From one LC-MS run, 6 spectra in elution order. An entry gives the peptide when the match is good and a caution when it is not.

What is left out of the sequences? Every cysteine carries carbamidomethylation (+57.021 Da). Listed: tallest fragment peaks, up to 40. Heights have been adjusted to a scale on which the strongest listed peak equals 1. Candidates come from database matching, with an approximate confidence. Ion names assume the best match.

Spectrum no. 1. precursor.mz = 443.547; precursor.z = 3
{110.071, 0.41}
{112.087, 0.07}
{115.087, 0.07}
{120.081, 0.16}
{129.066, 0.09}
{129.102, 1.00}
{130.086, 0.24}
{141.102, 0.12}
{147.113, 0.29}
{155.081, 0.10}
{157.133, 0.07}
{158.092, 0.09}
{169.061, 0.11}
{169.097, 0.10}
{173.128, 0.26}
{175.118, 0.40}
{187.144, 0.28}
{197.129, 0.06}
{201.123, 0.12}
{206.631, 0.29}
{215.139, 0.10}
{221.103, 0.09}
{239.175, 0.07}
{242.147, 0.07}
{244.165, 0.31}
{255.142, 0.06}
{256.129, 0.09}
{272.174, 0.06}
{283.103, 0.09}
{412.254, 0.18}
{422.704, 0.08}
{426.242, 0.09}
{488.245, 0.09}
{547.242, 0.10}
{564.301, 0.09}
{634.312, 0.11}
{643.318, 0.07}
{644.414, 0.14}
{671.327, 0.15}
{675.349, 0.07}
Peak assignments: no assignments
Top candidate: none found

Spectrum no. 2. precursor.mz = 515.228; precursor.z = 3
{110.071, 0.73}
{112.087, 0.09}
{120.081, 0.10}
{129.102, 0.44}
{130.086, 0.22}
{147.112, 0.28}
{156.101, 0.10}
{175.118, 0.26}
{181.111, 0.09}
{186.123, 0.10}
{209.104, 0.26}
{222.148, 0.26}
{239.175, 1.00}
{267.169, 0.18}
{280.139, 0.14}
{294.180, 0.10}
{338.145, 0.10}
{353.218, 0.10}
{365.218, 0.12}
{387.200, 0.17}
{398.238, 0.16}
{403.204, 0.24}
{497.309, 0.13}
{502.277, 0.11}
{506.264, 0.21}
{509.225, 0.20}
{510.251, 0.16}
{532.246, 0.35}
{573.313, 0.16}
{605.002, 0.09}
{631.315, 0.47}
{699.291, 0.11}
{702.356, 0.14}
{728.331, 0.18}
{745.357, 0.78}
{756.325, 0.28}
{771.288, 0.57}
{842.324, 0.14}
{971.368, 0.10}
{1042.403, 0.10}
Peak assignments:
147.112 y1
294.180 y2
365.218 y3
502.277 y4
573.313 y5
702.356 y6
387.200 y7 2+
771.288 b7
842.324 b8
971.368 b9
1042.403 b10
699.291 b13 2+
129.102 y1-H2O
130.086 y1-NH3
509.225 prec-H2O 3+
280.139 int AHA
338.145 int EAH
110.071 Imm-H
112.087 Imm-R-NH3
120.081 Imm-F
Top candidate: EREDSGD[Dehydrated]AEAHAFK - 25% / ERED[Dehydrated]SGDAEAHAFK - 25% / EREDS[Dehydrated]GDAEAHAFK - 20% / E[Dehydrated]REDSGDAEAHAFK - 10%
Localization is not certain.

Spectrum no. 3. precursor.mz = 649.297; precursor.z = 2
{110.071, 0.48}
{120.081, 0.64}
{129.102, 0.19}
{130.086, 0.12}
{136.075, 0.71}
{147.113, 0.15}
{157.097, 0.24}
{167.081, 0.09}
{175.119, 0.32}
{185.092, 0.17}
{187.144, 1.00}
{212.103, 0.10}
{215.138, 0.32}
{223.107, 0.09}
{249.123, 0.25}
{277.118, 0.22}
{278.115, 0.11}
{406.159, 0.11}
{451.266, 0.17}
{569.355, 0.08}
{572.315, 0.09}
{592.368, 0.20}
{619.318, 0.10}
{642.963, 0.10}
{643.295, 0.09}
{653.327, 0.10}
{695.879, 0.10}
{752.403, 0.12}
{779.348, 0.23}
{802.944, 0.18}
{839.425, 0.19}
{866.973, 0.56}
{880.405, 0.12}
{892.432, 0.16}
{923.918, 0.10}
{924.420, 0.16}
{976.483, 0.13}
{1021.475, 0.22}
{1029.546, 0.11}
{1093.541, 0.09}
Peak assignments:
175.119 y1
619.318 y5
779.348 y6
892.432 y7
1021.475 y8
277.118 b2
406.159 b3
249.123 a2
120.081 Imm-F
Top candidate: FEELCSD[Dehydrated]LFR - 50% / FEELCS[Dehydrated]DLFR - 40%
Localization is not certain.

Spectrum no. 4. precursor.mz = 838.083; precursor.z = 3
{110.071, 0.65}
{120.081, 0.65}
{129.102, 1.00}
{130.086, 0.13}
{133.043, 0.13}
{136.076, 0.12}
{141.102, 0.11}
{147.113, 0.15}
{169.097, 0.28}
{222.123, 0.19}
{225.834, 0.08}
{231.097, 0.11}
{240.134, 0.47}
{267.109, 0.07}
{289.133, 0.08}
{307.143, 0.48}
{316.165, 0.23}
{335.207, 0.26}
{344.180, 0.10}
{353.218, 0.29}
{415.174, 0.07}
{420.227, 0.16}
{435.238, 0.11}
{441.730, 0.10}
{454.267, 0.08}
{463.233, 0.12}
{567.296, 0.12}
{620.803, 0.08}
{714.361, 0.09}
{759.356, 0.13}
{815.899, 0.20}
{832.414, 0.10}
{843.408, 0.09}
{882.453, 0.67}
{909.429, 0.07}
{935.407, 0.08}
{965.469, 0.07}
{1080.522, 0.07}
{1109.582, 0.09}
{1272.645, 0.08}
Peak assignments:
147.113 y1
307.143 y2
420.227 y3
567.296 y4
714.361 y5
882.453 y7
441.730 y7 2+
1109.582 y9
1272.645 y10
843.408 y13 2+
965.469 y15 2+
1080.522 y17 2+
240.134 b2
353.218 b3
454.267 b4
620.803 b10 2+
759.356 b12 2+
815.899 b13 2+
129.102 y1-H2O
130.086 y1-NH3
289.133 y2-H2O
222.123 b2-H2O
335.207 b3-H2O
832.414 prec-NH3 3+
141.102 int PA-CO
169.097 int PA
231.097 int TE
267.109 int EH
316.165 int PAF
344.180 int LTE
415.174 int HYN
463.233 int PAFF
110.071 Imm-H
120.081 Imm-F
133.043 Imm-C(cam)
136.076 Imm-Y
Top candidate: [Glu->pyro-Glu]-EKLTELMFEHYNIPAFFLCK - 70%

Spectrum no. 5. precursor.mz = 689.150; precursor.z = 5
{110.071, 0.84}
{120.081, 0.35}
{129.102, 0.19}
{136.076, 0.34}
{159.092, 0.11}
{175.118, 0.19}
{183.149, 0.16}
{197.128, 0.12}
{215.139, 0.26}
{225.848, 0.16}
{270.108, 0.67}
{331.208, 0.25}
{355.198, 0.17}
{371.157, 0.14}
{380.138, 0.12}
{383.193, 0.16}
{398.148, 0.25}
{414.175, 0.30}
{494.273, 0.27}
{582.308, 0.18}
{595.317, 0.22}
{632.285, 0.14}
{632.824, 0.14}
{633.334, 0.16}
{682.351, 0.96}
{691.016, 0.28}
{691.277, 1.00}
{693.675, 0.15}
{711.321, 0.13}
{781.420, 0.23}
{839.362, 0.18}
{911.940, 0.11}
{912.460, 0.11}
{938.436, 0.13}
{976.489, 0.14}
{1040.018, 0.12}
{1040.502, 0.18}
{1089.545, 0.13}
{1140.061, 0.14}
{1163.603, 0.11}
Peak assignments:
175.118 y1
331.208 y3
494.273 y4
595.317 y5
682.351 y6
781.420 y7
1163.603 y11
582.308 y11 2+
632.824 y12 2+
398.148 b3
839.362 b7
938.436 b8
911.940 b16 2+
1040.018 b18 2+
693.675 b18 3+
1089.545 b19 2+
1140.061 b20 2+
380.138 b3-H2O
270.108 int PGD
355.198 int VTPG
371.157 int TPGD
383.193 int PGDI
110.071 Imm-H
136.076 Imm-Y
Top candidate: EMHLAEQVTN[Deamidated]NLKELAQQVTPGDIVSTYGVR - 40% / EMHLAEQVTNN[Deamidated]LKELAQQVTPGDIVSTYGVR - 40%
Localization is not certain.

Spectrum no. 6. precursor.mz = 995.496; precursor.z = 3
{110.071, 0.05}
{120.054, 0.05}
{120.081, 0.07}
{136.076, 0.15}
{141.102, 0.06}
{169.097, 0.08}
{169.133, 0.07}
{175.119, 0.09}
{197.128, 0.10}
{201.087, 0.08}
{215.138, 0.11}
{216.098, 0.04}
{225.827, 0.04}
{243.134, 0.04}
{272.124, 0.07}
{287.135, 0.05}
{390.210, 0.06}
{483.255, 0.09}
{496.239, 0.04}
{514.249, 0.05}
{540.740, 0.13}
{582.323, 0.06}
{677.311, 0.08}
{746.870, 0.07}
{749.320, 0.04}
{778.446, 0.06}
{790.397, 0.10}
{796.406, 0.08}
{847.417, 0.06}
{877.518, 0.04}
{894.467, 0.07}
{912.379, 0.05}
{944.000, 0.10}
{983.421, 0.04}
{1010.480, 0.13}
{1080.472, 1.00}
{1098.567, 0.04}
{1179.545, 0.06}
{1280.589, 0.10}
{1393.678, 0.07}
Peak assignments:
175.119 y1
390.210 y3
749.320 y6
912.379 y7
983.421 y8
1080.472 y9
540.740 y9 2+
1179.545 y10
1280.589 y11
1393.678 y12
746.870 y13 2+
243.134 b2
514.249 b5
677.311 b6
790.397 b7
847.417 b8
1010.480 b9
496.239 b5-H2O
215.138 a2
141.102 int PA-CO
169.097 int PA
169.133 int PV-CO
197.128 int PV
201.087 int AE
216.098 int TN
272.124 int AEA
287.135 int TNA
483.255 int PVTNA
582.323 int PVTNAV
120.081 Imm-F
136.076 Imm-Y
Top candidate: EIAEAYLGYPVTNAVITVPAYFN[Ammonia-loss]DSQR - 70%

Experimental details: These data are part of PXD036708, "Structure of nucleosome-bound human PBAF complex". organism=Homo sapiens. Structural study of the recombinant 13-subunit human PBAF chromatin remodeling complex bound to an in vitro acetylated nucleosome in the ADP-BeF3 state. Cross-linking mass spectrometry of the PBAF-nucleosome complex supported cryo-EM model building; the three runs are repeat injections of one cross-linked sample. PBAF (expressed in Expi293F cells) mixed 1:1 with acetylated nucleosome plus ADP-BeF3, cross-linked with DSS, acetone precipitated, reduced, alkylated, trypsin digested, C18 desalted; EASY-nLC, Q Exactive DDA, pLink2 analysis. Recorded for this sample: strain: Expi293F; material: purified recombinant PBAF complex bound to acetylated nucleosome; treatment: DSS cross-linking with ADP-BeF3. The sample was digested using trypsin. For these measurements the instrument was Q Exactive and fragmentation was done by HCD.